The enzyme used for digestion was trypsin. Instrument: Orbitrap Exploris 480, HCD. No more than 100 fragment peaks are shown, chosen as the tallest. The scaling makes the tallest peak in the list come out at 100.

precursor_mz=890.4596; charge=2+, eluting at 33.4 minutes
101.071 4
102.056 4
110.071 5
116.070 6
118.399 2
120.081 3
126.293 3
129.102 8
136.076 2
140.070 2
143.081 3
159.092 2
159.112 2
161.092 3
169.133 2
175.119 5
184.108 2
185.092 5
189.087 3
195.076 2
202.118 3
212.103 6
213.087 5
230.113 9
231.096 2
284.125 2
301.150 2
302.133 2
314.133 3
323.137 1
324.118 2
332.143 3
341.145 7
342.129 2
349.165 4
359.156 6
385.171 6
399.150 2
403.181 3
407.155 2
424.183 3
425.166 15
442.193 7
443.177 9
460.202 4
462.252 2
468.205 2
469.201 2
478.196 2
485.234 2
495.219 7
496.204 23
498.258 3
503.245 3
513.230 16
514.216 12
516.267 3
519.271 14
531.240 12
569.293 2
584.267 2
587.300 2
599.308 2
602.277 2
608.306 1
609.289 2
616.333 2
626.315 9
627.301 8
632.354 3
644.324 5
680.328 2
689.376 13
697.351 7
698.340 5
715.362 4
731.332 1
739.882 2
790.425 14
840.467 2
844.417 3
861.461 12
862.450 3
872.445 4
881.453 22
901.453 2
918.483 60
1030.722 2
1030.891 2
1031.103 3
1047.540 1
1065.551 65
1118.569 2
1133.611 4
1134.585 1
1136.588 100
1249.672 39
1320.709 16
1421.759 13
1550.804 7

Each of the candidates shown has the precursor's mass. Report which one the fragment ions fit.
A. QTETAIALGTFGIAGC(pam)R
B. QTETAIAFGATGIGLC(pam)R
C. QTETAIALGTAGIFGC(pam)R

Option: B; peptide: QTETAIAFGATGIGLC(pam)R. Matched b and y fragment ions: 14 for A, 21 for B and 14 for C.

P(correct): 90%
Annotated peaks: 101.071 is a1; 102.056 is imm E; 120.081 is imm F; 175.119 is y1; 202.118 is a2; 212.103 is b2-H2O; 213.087 is b2-NH3; 230.113 is b2; 231.096 is int. TE; 284.125 is int. ETA-H2O; 302.133 is int. ETA; 332.143 is y2-NH3; 341.145 is b3-H2O; 342.129 is b3-NH3; 349.165 is y2; 359.156 is b3; 403.181 is int. TETA; 442.193 is b4-H2O; 443.177 is b4-NH3; 460.202 is b4; 462.252 is y3; 503.245 is a5; 513.230 is b5-H2O; 514.216 is b5-NH3; 519.271 is y4; 531.240 is b5; 616.333 is y12-H2O++; 626.315 is b6-H2O; 627.301 is b6-NH3; 632.354 is y5; 644.324 is b6; 689.376 is y6; 697.351 is b7-H2O; 698.340 is b7-NH3; 715.362 is b7; 790.425 is y7; 844.417 is b8-H2O; 861.461 is y8; 881.453 is p-H2O++; 918.483 is y9; 1047.540 is y10-H2O; 1065.551 is y10; 1118.569 is y11-H2O; 1136.588 is y11; 1249.672 is y12; 1320.709 is y13; 1421.759 is y14; 1550.804 is y15